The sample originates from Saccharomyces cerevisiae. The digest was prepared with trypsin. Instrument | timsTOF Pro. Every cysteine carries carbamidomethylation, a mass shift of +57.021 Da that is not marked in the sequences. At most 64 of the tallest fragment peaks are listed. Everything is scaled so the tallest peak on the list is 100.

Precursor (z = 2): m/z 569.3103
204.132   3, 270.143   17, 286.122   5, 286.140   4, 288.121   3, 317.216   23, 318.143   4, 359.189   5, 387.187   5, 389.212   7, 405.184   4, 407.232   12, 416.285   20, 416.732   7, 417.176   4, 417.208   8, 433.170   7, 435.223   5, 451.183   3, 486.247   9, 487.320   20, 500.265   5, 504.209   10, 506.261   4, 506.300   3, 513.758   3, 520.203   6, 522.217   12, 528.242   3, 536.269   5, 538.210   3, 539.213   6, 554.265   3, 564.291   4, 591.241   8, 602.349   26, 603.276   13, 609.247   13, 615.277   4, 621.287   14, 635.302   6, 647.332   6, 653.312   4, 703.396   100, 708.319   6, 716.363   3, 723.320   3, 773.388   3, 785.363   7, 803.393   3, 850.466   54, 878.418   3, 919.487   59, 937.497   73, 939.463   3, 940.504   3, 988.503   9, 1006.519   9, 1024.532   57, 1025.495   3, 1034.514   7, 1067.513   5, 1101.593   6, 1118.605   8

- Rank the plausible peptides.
  #1 LSSFTDAVLGK	confident, 99%

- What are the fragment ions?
  703.396	y7
937.497	y9
919.487	y9-H2O
1024.532	y10
850.466	y8
602.349	y6
317.216	y3
416.285	y4
487.320	y5
270.143	b3-H2O
1006.519	y10-H2O
417.208	b4-H2O
416.732	y8-H2O++
536.269	b5
435.223	b4
387.187	int(TDAV)
286.140	int(DAV)
803.393	b8-H2O
204.132	y2
451.183	int(SFTD)

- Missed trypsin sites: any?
  It has none.

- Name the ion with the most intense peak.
  The annotation at m/z 703.396 is y7, which stands for the last 7 residues (TDAVLGK), charge 1+.

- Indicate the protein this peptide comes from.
  MAP-homologous protein 1 (MHP1, P43638), residues 874 to 884.

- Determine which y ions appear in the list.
  y2, y3, y4, y5, y6, y7, y8, y9 and y10.